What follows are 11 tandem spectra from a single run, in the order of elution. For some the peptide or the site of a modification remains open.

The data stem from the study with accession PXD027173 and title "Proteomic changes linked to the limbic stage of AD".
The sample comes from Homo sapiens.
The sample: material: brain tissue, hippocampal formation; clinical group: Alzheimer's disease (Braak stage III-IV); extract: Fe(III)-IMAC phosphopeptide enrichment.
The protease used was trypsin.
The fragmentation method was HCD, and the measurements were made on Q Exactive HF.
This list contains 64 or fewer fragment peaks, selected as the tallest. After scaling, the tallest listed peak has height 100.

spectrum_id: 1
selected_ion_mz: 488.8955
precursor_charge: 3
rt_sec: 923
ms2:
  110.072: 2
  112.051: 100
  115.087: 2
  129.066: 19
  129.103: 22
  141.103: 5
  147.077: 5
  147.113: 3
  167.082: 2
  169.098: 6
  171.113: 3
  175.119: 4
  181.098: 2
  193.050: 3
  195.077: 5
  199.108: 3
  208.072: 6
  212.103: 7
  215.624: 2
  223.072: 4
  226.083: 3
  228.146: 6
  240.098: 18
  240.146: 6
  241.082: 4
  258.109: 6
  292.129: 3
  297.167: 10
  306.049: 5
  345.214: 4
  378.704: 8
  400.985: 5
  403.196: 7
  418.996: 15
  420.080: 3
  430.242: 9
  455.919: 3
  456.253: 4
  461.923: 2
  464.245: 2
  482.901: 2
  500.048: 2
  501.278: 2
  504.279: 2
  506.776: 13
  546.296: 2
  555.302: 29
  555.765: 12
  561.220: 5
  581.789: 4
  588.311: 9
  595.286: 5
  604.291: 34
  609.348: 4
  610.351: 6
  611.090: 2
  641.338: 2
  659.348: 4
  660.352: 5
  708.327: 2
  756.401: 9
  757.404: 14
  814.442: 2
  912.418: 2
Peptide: EQPPTSGKQS(ph)PTK [very likely]
Formula: C58H98N17O25P
Calculated monoisotopic mass: 1463.6657 Da
Matched intensity: 32%
Neutral mass: 1463.665 Da
Residues the ladder does not order: E1-Q2, P4-T5, S6-S10, P11-T12
Identified fragments:
147.113 y1
345.214 y3
912.418 y8
555.765 y10 2+
604.291 y11 2+
403.196 y11 3+
258.109 b2
129.103 y1-H2O
814.442 y8-H3PO4
506.776 y10-H3PO4 2+
555.302 y11-H3PO4 2+
595.286 y11-H2O 2+
240.098 b2-H2O
241.082 b2-NH3

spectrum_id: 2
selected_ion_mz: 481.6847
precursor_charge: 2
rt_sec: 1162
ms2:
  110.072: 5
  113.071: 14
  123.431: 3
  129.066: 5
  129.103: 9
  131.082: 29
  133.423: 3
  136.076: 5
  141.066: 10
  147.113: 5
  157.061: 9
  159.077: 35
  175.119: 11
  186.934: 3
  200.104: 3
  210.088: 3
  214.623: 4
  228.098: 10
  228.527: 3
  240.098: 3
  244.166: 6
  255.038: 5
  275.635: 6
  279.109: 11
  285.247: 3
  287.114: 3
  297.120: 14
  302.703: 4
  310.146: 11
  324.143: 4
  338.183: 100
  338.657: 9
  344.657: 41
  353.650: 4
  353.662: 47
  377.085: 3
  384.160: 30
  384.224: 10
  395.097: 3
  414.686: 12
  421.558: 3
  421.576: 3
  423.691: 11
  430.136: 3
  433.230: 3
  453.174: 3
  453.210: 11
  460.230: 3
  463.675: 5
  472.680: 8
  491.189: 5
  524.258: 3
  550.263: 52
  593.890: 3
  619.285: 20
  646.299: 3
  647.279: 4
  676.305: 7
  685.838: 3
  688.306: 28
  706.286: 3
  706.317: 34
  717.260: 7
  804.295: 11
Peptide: GTSS(ph)PDYR [near certain]
Formula: C36H56N11O18P
Calculated monoisotopic mass: 961.3542 Da
Matched intensity: 57%
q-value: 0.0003
Neutral mass: 961.355 Da
Residues the ladder does not order: none
Identified fragments:
175.119 y1
338.183 y2
453.210 y3
550.263 y4
275.635 y4 2+
717.260 y5
804.295 y6
453.174 y7 2+
159.077 b2
619.285 y5-H3PO4
310.146 y5-H3PO4 2+
706.317 y6-H3PO4
353.662 y6-H3PO4 2+
141.066 b2-H2O
228.098 b3-H2O
395.097 b4-H2O
131.082 a2
472.680 precursor-H2O 2+
255.038 int SS(ph)
136.076 immonium Y

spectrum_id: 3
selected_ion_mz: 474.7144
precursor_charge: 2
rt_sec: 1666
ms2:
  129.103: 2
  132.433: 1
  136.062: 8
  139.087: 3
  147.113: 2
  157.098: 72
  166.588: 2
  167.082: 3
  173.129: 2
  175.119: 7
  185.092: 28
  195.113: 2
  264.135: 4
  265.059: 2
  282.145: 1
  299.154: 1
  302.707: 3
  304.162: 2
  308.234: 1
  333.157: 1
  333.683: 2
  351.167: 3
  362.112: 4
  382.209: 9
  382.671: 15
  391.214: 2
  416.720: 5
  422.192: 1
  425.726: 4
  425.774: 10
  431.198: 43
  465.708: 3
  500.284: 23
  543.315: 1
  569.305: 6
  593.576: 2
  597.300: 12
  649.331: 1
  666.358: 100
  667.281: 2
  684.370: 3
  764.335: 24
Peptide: SPPS(ph)PVER [near certain]
Formula: C37H62N11O16P
Calculated monoisotopic mass: 947.4114 Da
Matched intensity: 85%
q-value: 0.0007
Neutral mass: 947.414 Da
Residues the ladder does not order: P5-V6
Identified fragments:
175.119 y1
304.162 y2
500.284 y4
667.281 y5
764.335 y6
382.671 y6 2+
431.198 y7 2+
185.092 b2
282.145 b3
569.305 y5-H3PO4
666.358 y6-H3PO4
333.683 y6-H3PO4 2+
382.209 y7-H3PO4 2+
422.192 y7-H2O 2+
167.082 b2-H2O
264.135 b3-H2O
351.167 b4-H3PO4
157.098 a2
425.726 precursor-H3PO4 2+
465.708 precursor-H2O 2+
195.113 int PP
265.059 int PS(ph)
362.112 int PPS(ph)

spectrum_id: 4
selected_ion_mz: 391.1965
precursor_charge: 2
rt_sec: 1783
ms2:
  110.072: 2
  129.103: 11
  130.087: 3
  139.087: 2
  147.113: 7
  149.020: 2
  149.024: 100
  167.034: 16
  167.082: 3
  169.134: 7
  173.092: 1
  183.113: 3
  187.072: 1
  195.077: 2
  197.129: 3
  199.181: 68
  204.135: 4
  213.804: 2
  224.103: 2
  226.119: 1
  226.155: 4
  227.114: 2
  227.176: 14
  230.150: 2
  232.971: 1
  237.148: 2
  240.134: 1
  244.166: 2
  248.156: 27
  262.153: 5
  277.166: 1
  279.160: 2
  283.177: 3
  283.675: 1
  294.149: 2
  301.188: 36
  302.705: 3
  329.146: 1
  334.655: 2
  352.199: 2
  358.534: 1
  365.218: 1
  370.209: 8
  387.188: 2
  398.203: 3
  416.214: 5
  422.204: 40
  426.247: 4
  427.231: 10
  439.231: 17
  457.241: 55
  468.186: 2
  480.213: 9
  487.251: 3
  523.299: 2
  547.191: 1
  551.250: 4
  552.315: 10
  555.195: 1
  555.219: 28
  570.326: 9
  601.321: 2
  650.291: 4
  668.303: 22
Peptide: LLSS(ph)PGK [very likely]; or LISS(ph)PGK [long shot]
Formula: C31H57N8O13P
Calculated monoisotopic mass: 780.3783 Da
Matched intensity: 46%
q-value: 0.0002
Neutral mass: 780.378 Da
Residues the ladder does not order: none
Identified fragments for the first candidate:
147.113 y1
204.135 y2
301.188 y3
468.186 y4
555.219 y5
668.303 y6
334.655 y6 2+
227.176 b2
129.103 y1-H2O
130.087 y1-NH3
283.177 y3-H2O
370.209 y4-H3PO4
457.241 y5-H3PO4
570.326 y6-H3PO4
650.291 y6-H2O
199.181 a2

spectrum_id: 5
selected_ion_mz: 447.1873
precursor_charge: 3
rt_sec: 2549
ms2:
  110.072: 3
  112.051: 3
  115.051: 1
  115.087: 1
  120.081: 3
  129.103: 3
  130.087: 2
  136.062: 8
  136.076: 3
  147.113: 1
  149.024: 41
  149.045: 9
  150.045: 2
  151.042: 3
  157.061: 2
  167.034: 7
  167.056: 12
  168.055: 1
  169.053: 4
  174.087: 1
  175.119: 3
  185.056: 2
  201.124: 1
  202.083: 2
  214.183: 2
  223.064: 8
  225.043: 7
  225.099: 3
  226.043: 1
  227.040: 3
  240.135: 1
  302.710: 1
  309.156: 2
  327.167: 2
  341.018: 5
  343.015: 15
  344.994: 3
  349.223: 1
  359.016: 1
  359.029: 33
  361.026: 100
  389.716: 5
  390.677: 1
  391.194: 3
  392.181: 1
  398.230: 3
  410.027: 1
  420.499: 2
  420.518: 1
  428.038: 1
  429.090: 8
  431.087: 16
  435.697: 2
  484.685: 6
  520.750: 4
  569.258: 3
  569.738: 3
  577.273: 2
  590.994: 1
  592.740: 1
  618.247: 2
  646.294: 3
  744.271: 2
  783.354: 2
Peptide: SNGLSHS(ph)WSER [very likely]
Formula: C52H79N18O22P
Calculated monoisotopic mass: 1338.5354 Da
Matched intensity: 11%
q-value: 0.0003
Neutral mass: 1338.540 Da
Residues the ladder does not order: S1-N2, G3-L4, S5-H6, S9-E10
Identified fragments:
175.119 y1
391.194 y3
577.273 y4
744.271 y5
484.685 y7 2+
569.738 y9 2+
202.083 b2
646.294 y5-H3PO4
783.354 y6-H3PO4
392.181 y6-H3PO4 2+
435.697 y7-H3PO4 2+
520.750 y9-H3PO4 2+
618.247 y10-NH3 2+
185.056 b2-NH3
174.087 a2
110.072 immonium H

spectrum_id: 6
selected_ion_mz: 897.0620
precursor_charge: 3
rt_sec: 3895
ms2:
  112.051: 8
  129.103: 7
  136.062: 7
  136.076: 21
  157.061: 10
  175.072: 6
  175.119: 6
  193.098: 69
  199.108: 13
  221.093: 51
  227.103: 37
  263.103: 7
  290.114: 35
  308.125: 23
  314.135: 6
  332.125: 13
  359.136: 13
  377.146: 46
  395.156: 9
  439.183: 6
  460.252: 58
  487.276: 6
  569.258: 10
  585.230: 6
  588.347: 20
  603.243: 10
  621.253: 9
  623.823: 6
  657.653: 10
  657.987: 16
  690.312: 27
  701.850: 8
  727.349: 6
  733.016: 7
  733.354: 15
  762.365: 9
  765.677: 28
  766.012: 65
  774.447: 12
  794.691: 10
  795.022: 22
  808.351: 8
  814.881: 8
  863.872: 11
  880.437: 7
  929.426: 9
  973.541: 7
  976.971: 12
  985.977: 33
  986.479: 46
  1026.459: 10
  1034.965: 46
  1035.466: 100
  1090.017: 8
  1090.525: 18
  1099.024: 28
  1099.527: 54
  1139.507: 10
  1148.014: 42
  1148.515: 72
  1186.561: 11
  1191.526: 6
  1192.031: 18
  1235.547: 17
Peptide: GYSSPEPDIQDS(ph)SGSEAQSVKPSTR [toss-up]; or GYSSPEPDIQDSS(ph)GSEAQSVKPSTR [toss-up]; or GYSSPEPDIQDSSGS(ph)EAQSVKPSTR [long shot]
Neutral mass: 2688.164 Da
Identified fragments for the first candidate:
175.119 y1
460.252 y4
588.347 y5
774.447 y7
973.541 y9
487.276 y9 2+
623.823 y12 2+
808.351 y15 2+
1034.965 y19 2+
1148.014 y21 2+
1191.526 y22 2+
794.691 y22 3+
221.093 b2
308.125 b3
395.156 b4
621.253 b6
701.850 y14-H3PO4 2+
863.872 y16-NH3 2+
985.977 y19-H3PO4 2+
1026.459 y19-NH3 2+
1099.024 y21-H3PO4 2+
1139.507 y21-NH3 2+
290.114 b3-H2O
377.146 b4-H2O
603.243 b6-H2O
193.098 a2
157.061 int SS-H2O
175.072 int SS
199.108 int PE-CO
227.103 int PE
314.135 int SPE
439.183 int PEPD
569.258 int PDIQD
136.076 immonium Y
795.022 y22 3+ iso1
986.479 y19-H3PO4 2+ iso1
1035.466 y19 2+ iso1
1099.527 y21-H3PO4 2+ iso1
1148.515 y21 2+ iso1

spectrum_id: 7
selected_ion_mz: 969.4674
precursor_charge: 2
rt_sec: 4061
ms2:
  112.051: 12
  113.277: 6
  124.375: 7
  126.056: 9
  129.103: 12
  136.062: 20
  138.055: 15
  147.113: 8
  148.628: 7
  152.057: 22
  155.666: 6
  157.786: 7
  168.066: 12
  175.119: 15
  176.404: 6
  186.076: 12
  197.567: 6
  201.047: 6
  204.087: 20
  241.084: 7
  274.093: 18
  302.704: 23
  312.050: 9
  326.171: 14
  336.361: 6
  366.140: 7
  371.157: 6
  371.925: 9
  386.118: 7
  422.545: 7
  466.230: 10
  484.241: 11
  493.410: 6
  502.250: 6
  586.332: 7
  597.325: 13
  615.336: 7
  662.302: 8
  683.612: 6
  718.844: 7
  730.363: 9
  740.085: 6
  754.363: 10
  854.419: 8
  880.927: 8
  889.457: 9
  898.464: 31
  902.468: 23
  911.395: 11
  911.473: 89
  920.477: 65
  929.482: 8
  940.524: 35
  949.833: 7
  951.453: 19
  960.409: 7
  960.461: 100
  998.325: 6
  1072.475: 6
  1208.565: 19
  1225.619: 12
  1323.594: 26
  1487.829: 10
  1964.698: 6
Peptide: ETISAIDTS(ph)PKENTPVR [very likely]; or ETISAIDT(ph)SPKENTPVR [long shot]
Formula: C78H133N22O33P
Calculated monoisotopic mass: 1936.9143 Da
Matched intensity: 40%
Neutral mass: 1936.920 Da
Residues the ladder does not order: E1-T2, I3-S4, T8-S9, P10-E12, N13-V16
Identified fragments for the first candidate:
175.119 y1
586.332 y5
940.524 y8
1208.565 y10
1323.594 y11
662.302 y11 2+
718.844 y12 2+
754.363 y13 2+
854.419 y15 2+
502.250 b5
615.336 b6
730.363 b7
1225.619 y11-H3PO4
326.171 b3-H2O
484.241 b5-H2O
597.325 b6-H2O
920.477 precursor-H3PO4 2+
960.461 precursor-H2O 2+

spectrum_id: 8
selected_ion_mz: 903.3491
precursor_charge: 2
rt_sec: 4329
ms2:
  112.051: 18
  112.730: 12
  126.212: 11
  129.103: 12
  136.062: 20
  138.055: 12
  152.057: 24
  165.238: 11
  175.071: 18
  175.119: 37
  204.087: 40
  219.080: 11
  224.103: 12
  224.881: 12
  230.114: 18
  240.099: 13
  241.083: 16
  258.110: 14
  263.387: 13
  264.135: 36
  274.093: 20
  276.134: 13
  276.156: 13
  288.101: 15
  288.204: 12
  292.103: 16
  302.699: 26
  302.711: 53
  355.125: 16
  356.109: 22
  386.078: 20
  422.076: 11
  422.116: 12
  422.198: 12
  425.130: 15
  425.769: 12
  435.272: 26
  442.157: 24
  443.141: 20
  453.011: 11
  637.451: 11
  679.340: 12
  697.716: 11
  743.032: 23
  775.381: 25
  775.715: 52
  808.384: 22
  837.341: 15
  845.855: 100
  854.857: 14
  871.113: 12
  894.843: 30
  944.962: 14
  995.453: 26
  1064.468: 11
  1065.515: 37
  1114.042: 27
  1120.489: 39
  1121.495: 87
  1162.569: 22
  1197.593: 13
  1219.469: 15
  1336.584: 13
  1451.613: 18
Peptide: QEDSQGS(ph)GEEEDFIR [near certain]
Formula: C69H105N20O35P
Calculated monoisotopic mass: 1804.6789 Da
Matched intensity: 23%
Neutral mass: 1804.684 Da
Residues the ladder does not order: Q1-E2, D3-E9, E11-D12
Identified fragments:
175.119 y1
288.204 y2
435.272 y3
679.340 y5
808.384 y6
258.110 b2
1120.489 y10-H3PO4
240.099 b2-H2O
241.083 b2-NH3
355.125 b3-H2O
356.109 b3-NH3
442.157 b4-H2O
443.141 b4-NH3
230.114 a2
894.843 precursor-NH3 2+

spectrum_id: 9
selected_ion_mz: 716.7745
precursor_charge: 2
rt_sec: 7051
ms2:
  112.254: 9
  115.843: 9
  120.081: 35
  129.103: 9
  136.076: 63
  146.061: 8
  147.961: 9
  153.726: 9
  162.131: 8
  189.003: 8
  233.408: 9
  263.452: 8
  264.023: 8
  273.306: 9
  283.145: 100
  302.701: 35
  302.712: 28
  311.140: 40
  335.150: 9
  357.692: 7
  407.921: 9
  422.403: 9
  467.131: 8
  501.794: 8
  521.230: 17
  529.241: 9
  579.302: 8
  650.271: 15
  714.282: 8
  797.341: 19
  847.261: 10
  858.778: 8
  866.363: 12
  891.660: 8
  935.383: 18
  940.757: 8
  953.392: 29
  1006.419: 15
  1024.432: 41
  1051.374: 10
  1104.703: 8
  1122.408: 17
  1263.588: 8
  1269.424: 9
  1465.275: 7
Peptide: YFASS(ph)FEWC(cam)R [very likely]
Formula: C63H82N15O20PS
Calculated monoisotopic mass: 1431.5319 Da
Matched intensity: 55%
Neutral mass: 1431.534 Da
Residues the ladder does not order: Y1-F2, S4-S5, C9-R10
Identified fragments:
335.150 y2
521.230 y3
650.271 y4
797.341 y5
1051.374 y7
1122.408 y8
311.140 b2
866.363 y6-H3PO4
953.392 y7-H3PO4
1024.432 y8-H3PO4
283.145 a2
120.081 immonium F
136.076 immonium Y

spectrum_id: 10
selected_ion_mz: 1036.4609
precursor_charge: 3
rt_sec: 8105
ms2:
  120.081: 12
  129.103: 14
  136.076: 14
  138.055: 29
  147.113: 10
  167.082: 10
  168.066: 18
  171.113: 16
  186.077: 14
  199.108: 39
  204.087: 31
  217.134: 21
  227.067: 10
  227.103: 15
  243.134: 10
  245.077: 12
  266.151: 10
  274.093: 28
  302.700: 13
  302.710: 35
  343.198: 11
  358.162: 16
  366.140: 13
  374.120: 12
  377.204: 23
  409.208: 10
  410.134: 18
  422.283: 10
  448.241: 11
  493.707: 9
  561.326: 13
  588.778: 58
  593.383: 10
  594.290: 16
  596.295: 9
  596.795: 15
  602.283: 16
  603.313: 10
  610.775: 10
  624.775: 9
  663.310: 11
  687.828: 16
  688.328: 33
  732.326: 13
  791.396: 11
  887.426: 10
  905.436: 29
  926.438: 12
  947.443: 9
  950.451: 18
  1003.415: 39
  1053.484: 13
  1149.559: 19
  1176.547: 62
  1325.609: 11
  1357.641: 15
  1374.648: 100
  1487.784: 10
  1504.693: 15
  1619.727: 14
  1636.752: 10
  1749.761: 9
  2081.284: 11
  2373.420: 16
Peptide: LES(ph)PPPSTNPFLEDEPTPEMEELATEK [near certain]
Formula: C132H204N29O53PS
Calculated monoisotopic mass: 3106.3618 Da
Matched intensity: 54%
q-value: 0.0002
Neutral mass: 3106.361 Da
Residues the ladder does not order: L1-E2, P4-N9, P10-E15, P16-T17, P18-E19, M20-E22, T25-E26
Identified fragments:
147.113 y1
377.204 y3
448.241 y4
561.326 y5
950.451 y8
1176.547 y10
588.778 y10 2+
1374.648 y12
687.828 y12 2+
243.134 b2
410.134 b3
1003.415 b9
129.103 y1-H2O
409.208 b4-H3PO4
603.313 b6-H3PO4
791.396 b8-H3PO4
905.436 b9-H3PO4
1149.559 b11-H3PO4
171.113 int PT-CO
199.108 int PT
227.067 int ED-H2O
227.103 int EP
245.077 int ED
358.162 int LED
374.120 int EDE
594.290 int PPPSTN
602.283 int PFLED
120.081 immonium F

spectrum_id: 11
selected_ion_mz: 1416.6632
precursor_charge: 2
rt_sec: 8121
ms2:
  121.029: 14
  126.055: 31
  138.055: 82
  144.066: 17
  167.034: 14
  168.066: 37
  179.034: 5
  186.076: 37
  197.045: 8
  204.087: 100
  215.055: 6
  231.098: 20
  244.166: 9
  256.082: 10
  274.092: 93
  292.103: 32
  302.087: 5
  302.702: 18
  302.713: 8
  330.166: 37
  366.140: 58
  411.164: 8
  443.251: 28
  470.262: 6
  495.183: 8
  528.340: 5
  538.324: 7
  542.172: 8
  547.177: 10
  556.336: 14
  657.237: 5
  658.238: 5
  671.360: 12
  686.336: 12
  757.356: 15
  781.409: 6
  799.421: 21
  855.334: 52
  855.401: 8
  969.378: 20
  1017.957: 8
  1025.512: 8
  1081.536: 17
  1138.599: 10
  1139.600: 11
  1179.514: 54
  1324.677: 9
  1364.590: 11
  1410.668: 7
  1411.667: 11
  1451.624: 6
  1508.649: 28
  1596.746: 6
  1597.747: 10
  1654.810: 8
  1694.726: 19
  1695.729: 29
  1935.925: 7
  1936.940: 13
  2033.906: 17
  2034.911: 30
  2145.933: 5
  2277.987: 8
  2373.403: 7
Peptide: TEVLLDQPEIWGSGQPINPSMES(ph)PK [very likely]; or TEVLLDQPEIWGSGQPINPS(ph)MESPK [long shot]
Formula: C121H191N30O44PS
Calculated monoisotopic mass: 2831.3089 Da
Matched intensity: 46%
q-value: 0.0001
Neutral mass: 2831.312 Da
Residues the ladder does not order: T1-E2, P8-E9, G14-Q15, P16-I17, P19-E22, P24-K25
Identified fragments for the first candidate:
244.166 y2
411.164 y3
855.334 y7
969.378 y8
1179.514 y10
1364.590 y12
1451.624 y13
1508.649 y14
1694.726 y15
2033.906 y18
231.098 b2
330.166 b3
443.251 b4
556.336 b5
671.360 b6
799.421 b7
1025.512 b9
1138.599 b10
1324.677 b11
757.356 y7-H3PO4
1081.536 y10-H3PO4
1410.668 y14-H3PO4
1596.746 y15-H3PO4
1935.925 y18-H3PO4
538.324 b5-H2O
781.409 b7-H2O
528.340 a5
470.262 int LLDQ
1139.600 b10 iso1
1411.667 y14-H3PO4 iso1
1597.747 y15-H3PO4 iso1
1695.729 y15 iso1
1936.940 y18-H3PO4 iso1
2034.911 y18 iso1